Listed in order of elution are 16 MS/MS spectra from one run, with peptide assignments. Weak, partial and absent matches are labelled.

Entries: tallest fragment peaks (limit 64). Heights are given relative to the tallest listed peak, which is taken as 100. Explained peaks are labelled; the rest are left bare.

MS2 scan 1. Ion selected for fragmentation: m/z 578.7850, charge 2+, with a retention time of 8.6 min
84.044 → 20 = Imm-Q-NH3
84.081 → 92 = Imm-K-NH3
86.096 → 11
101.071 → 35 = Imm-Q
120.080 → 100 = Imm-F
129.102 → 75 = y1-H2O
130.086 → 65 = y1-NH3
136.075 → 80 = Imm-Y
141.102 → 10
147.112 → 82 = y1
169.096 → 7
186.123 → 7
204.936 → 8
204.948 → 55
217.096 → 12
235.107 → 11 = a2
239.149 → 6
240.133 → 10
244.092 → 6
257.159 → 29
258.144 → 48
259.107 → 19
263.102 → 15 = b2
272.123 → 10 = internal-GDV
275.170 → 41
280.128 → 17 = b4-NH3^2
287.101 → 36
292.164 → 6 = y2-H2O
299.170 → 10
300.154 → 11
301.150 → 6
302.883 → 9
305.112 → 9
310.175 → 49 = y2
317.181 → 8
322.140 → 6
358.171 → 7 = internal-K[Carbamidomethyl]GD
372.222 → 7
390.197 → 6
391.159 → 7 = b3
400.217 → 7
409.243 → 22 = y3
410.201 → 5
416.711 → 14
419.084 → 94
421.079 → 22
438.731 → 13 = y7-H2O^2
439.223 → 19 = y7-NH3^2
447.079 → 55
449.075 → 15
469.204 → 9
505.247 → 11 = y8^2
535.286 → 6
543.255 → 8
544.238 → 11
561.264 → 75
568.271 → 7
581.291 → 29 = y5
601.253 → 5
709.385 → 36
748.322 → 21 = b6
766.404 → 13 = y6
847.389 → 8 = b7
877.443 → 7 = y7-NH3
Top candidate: FDQK[Carbamidomethyl]GDVYK - 75% or something else - 25%

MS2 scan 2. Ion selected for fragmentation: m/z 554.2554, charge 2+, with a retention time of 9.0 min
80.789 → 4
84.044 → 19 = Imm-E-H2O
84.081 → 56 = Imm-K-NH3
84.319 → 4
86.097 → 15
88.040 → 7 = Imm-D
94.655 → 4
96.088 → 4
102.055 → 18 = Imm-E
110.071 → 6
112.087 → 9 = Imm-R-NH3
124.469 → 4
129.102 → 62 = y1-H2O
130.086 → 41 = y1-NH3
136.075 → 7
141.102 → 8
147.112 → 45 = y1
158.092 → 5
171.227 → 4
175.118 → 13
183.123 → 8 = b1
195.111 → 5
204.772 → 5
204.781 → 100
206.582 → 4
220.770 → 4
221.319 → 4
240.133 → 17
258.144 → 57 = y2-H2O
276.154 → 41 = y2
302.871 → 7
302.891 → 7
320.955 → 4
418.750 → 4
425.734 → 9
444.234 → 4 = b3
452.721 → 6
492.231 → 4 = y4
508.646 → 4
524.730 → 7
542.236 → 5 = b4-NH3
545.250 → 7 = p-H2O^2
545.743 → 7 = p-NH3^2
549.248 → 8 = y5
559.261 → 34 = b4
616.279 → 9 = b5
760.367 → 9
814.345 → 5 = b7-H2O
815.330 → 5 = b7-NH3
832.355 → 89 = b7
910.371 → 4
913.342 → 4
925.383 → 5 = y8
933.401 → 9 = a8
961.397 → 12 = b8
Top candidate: [Delta:H(2)C(2)]-RFNDGTDEK - 90%
Precursor mass error: -2.7 ppm | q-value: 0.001 | Organism: Mus musculus

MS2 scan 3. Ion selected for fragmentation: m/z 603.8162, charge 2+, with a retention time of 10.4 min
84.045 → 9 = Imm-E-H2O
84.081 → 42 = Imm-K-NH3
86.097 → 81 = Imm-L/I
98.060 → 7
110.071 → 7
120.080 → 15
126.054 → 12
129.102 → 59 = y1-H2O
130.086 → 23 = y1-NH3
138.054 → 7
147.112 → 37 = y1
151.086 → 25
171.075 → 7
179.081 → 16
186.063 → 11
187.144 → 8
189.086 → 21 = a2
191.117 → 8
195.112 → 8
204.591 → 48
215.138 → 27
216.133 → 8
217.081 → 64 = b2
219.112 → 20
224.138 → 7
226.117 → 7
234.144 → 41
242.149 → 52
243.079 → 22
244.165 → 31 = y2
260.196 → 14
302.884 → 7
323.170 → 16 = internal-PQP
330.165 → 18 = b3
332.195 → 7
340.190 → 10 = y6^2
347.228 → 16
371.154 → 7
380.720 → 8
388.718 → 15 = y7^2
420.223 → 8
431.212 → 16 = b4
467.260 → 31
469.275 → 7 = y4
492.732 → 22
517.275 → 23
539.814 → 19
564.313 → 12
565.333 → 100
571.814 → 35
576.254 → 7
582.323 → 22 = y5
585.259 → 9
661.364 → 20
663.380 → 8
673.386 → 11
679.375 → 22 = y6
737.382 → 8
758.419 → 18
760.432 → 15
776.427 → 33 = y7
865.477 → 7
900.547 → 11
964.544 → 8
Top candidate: SEITPPP[Oxidation]PQPK - 35% or something else - 65%

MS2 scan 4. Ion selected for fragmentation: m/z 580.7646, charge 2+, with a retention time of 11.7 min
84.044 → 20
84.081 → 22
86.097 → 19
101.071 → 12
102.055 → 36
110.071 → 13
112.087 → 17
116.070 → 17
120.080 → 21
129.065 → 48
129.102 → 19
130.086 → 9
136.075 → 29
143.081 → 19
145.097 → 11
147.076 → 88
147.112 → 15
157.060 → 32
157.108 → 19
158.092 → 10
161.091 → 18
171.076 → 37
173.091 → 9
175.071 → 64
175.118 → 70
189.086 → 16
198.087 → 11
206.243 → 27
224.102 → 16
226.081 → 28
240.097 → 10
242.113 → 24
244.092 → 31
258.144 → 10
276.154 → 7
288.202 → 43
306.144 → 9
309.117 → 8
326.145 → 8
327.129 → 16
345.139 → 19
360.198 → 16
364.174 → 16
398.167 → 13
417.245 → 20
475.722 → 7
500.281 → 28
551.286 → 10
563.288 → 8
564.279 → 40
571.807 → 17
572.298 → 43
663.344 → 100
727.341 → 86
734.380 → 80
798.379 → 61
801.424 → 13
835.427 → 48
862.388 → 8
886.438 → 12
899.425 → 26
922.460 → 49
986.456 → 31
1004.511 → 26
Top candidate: unknown

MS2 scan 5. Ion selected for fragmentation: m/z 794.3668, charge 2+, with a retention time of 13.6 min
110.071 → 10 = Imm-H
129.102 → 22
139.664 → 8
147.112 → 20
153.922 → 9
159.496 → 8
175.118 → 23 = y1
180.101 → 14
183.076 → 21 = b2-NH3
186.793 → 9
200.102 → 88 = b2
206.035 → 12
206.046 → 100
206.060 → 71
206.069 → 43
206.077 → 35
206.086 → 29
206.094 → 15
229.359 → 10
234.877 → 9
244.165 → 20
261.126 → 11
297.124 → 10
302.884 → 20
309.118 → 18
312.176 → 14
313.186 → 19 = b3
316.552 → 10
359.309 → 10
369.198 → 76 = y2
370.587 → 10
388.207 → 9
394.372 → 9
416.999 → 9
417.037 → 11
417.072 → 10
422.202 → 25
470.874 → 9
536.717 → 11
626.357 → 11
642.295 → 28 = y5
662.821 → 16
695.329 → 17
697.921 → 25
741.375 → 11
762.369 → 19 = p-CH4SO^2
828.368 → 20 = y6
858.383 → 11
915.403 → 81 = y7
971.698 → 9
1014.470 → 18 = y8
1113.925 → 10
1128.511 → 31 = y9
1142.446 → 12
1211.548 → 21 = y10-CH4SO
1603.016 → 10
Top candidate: AQIM[Oxidation]NVSWSADH[Carbamidomethyl]R - 75% or something else - 25%

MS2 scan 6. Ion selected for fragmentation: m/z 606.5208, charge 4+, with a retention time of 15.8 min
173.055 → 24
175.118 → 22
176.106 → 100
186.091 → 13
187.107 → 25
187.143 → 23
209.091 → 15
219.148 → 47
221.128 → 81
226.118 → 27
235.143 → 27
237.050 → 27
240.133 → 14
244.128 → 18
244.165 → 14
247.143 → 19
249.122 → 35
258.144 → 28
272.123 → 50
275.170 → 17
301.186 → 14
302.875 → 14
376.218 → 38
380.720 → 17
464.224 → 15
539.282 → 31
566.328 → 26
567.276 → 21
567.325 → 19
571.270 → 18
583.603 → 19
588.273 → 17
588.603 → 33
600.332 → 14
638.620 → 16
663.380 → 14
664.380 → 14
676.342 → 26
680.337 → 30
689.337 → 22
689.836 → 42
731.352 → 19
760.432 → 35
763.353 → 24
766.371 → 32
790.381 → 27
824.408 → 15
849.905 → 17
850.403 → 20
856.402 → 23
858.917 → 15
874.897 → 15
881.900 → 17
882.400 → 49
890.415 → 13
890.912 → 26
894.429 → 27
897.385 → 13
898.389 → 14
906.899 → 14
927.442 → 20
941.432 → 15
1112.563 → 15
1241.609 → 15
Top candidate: not identified

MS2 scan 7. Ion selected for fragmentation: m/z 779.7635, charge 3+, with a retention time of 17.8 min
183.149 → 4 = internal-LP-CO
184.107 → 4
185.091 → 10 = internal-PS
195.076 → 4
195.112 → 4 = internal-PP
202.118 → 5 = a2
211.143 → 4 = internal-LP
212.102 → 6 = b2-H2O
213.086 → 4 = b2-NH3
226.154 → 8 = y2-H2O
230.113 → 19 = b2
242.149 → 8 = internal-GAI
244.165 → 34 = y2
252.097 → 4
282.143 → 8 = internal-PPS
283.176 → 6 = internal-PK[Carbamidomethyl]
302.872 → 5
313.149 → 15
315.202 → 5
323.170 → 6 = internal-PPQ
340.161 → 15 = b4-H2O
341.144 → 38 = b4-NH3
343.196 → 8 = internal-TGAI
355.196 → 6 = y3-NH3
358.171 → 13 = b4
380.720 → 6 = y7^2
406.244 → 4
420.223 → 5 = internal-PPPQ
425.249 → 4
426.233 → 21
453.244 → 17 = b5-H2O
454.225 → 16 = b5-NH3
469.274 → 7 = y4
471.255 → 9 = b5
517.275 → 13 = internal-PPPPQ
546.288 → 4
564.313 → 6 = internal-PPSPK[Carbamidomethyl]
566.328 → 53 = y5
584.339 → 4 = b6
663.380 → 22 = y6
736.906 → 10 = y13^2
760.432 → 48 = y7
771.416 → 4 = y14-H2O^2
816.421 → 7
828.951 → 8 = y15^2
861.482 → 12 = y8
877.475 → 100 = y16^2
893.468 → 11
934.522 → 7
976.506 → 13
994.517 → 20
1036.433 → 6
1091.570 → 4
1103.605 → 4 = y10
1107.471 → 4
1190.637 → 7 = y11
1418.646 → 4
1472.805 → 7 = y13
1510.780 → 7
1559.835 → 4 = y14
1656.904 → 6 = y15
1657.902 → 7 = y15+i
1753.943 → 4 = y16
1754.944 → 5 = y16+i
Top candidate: QTGAILPPSPK[Carbamidomethyl]SEITPPPPQPK - 75% or something else - 25%

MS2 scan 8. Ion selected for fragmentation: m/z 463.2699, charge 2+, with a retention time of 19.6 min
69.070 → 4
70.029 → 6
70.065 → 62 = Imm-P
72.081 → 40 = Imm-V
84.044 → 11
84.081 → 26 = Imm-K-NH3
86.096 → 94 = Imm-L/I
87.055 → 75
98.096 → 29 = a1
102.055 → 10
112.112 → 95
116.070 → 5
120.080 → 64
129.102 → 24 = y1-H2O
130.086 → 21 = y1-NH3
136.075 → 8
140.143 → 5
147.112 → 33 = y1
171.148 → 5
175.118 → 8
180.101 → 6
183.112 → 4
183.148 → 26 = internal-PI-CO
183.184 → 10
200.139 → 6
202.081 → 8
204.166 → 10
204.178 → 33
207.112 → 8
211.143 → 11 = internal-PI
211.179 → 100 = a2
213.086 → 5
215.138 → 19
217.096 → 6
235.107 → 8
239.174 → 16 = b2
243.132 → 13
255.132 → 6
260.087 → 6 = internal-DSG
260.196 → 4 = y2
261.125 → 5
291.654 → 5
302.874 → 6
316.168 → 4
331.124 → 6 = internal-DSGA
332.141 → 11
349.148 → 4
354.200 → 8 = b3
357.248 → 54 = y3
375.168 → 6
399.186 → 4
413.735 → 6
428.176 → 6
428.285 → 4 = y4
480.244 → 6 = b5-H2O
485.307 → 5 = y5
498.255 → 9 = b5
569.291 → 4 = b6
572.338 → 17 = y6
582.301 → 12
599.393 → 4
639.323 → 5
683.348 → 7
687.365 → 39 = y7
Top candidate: [Delta:H(2)C(2)]-VLDSGAPIK - 80% or something else - 20%

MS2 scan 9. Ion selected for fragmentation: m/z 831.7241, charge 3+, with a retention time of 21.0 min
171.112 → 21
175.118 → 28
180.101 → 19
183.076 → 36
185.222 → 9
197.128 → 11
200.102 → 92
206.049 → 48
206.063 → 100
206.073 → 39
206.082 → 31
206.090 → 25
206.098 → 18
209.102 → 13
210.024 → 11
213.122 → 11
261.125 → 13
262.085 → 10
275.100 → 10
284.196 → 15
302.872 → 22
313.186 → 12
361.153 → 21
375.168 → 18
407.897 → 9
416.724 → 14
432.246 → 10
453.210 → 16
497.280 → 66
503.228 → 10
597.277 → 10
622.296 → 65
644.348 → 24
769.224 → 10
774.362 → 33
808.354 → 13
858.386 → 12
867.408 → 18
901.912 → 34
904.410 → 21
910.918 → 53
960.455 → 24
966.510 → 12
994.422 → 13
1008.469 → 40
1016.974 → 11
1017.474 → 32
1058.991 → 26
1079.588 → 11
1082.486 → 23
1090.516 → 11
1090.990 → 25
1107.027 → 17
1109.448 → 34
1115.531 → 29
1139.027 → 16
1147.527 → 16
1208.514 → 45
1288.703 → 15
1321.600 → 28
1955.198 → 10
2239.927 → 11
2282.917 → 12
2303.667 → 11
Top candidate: not identified

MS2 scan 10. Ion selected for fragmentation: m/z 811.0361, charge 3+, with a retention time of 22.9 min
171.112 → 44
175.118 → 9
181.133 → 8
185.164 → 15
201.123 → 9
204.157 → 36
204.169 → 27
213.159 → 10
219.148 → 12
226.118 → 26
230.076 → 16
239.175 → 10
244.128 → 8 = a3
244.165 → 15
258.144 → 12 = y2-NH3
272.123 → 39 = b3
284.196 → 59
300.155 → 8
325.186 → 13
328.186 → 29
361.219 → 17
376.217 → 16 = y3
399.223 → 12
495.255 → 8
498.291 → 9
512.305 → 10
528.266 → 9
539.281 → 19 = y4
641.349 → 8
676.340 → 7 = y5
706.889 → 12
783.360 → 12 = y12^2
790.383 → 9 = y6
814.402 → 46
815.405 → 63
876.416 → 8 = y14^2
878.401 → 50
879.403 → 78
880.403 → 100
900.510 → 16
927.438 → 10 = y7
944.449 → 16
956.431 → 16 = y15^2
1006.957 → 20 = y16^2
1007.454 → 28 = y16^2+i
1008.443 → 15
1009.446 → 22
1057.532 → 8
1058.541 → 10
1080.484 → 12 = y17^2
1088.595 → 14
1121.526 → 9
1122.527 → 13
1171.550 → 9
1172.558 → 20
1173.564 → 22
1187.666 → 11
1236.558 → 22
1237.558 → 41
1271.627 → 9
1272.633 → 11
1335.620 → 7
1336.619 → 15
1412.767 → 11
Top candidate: GDVFTC[Carbamidomethyl]SVMH[Carbamidomethyl]EALHNHYTQK - 60% or GDVFTC[Carbamidomethyl]SVMHE[Carbamidomethyl]ALHNHYTQK - 5% or something else - 35%

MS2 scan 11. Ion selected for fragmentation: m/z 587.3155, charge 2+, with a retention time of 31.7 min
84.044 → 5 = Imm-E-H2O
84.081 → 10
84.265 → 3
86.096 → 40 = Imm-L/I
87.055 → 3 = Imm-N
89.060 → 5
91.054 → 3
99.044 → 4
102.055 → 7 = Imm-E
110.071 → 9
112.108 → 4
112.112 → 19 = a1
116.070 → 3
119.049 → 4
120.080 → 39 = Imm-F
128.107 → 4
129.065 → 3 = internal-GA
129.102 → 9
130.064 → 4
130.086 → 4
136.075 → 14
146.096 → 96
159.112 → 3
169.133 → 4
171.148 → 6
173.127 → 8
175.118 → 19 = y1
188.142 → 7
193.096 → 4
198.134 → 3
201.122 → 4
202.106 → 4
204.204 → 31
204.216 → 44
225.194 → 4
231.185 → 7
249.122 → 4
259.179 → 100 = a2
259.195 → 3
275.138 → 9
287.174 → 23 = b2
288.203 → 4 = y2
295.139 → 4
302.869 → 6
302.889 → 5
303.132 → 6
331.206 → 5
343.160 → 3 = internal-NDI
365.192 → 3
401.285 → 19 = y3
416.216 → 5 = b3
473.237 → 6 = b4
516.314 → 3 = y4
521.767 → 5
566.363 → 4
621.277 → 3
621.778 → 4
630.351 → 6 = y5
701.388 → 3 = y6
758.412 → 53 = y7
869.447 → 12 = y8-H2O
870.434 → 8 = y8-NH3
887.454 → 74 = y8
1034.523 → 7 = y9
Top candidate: [Delta:H(2)C(2)]-IFEGANDILR - 85% or something else - 15%
Precursor mass error: -2.2 ppm | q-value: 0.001 | Organism: Mus musculus

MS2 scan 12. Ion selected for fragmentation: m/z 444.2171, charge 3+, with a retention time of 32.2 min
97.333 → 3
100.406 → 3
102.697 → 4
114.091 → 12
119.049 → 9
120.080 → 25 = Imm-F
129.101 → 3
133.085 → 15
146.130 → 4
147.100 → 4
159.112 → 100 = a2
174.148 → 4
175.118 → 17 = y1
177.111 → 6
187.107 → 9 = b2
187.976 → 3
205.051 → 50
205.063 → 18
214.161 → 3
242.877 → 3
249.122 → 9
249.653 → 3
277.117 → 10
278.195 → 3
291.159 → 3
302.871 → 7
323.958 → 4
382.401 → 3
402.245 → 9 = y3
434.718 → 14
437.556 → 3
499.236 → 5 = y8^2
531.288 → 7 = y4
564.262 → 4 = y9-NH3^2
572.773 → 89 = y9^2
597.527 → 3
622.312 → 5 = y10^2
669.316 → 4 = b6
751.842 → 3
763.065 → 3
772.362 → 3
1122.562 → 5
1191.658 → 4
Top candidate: SVFEIAMELNR with a sodium ion in place of a proton (+21.982 Da); the site is not settled - 90%
Organism: Mus musculus

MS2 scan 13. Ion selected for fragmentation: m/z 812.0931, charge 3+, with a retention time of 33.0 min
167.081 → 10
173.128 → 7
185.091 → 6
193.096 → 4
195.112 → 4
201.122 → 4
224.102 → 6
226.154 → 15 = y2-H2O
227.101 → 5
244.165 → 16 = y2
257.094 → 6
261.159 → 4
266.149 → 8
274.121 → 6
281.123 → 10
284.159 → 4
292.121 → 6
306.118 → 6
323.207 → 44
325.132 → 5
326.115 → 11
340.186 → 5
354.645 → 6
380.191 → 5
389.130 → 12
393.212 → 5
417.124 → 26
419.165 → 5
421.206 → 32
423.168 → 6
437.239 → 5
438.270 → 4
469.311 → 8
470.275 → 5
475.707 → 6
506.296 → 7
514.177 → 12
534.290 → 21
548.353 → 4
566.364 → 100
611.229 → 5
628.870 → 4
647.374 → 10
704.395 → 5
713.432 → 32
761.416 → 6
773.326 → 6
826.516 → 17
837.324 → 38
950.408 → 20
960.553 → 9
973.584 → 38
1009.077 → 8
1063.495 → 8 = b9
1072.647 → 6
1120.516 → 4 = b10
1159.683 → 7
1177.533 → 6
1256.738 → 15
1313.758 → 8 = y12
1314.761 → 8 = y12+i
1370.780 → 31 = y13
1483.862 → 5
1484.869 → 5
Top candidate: DSKC[Carbamidomethyl]IIQMSGSTTTIVNPKQPK picked at isotope +1 - 20% or SIATVEM[Oxidation]VIDGATGQLPHKTPPR - 5% or something else - 75%

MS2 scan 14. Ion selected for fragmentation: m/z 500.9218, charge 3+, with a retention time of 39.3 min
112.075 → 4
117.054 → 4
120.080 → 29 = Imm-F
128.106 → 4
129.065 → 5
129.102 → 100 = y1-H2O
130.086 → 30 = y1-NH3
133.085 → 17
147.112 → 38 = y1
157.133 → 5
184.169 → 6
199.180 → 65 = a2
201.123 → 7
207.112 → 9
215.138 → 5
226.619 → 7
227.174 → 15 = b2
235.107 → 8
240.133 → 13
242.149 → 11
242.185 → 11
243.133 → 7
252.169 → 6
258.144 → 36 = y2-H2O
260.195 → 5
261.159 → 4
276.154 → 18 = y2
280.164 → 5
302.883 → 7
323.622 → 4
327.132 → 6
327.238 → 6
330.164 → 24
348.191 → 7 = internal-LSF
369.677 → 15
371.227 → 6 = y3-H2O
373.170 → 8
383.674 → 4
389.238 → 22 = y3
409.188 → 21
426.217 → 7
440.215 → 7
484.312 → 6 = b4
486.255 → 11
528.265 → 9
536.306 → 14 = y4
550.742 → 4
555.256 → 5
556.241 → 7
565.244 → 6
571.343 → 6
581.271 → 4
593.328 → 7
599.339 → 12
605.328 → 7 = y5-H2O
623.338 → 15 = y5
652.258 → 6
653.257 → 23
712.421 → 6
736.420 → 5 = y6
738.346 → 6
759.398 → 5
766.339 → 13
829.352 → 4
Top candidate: ILKEDILSFLEK, carrying an iron(III) ion in place of three protons (+52.911 Da) at an undetermined site - 90%
Organism: Mus musculus

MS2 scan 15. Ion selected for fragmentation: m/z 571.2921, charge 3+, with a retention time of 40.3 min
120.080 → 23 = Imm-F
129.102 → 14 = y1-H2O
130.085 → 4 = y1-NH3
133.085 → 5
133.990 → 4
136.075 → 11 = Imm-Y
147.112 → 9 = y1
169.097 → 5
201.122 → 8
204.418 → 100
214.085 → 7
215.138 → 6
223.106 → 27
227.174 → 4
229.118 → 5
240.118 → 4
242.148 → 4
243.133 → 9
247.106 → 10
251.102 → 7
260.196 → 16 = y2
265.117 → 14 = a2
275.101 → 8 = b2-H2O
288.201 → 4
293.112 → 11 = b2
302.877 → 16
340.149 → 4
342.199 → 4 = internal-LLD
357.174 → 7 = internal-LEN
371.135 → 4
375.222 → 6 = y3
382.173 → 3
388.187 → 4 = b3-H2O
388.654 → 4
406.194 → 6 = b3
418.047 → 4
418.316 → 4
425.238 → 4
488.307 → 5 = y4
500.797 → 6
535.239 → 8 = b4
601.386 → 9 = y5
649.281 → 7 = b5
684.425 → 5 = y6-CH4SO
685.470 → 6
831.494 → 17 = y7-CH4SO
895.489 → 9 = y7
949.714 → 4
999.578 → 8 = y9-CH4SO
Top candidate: [Acetyl]-SYLENPAFM[Oxidation]LLDLK - 85% or something else - 15%
Precursor mass error: +0.4 ppm | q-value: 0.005 | Organism: Mus musculus

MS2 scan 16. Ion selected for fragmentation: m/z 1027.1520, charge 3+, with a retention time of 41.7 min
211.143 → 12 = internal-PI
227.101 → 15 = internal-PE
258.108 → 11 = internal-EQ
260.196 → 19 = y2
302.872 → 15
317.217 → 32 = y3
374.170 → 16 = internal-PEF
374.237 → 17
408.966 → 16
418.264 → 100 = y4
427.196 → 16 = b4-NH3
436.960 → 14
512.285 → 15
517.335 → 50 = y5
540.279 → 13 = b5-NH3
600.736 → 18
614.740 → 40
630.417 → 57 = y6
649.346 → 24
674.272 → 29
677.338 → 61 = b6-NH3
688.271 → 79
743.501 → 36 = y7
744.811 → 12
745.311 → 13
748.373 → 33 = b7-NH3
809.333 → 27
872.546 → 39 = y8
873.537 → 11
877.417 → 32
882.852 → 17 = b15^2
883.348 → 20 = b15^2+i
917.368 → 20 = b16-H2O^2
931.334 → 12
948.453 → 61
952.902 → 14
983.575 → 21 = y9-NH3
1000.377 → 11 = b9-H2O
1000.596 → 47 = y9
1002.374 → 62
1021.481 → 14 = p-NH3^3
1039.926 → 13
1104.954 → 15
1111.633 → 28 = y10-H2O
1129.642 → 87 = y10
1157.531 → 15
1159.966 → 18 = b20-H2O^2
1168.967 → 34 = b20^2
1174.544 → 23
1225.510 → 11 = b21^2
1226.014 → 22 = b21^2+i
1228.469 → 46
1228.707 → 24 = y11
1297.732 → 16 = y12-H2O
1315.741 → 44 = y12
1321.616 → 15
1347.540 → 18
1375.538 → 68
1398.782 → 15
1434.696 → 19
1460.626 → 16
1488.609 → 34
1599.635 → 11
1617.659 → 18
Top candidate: QFAPIHAEAPEFIEMSVEQEILVTGIK + an iron(III) ion in place of three protons (+52.911 Da) (site open) - 40% or something else - 60%

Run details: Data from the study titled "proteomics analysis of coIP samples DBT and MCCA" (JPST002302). In terms of species, the sample is from Mus musculus. Conditions of this sample: genotype: wild type; treatment: anti-DBT antibody pull-down. The sample was digested using trypsin. Instrument: Q Exactive, HCD.